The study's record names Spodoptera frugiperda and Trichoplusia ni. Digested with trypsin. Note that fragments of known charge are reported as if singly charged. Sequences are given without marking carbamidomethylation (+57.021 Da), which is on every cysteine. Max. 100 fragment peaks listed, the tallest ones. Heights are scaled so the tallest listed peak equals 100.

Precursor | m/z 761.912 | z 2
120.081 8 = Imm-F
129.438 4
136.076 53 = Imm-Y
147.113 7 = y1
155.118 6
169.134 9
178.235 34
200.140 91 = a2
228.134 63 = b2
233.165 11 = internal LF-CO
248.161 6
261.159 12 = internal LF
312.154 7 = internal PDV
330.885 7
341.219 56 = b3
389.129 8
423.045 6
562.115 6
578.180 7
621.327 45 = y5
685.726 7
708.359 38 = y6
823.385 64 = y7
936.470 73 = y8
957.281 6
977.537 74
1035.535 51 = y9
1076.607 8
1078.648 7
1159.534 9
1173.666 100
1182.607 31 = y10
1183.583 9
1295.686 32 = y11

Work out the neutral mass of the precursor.
1521.809 Da [(m/z − 1.00728) × 2].

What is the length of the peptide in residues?
The peptide has 13 residues.

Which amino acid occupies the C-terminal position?
K = lysine.

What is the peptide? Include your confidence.
NILFVIN[Deamidated]SPDVYK, probability 99%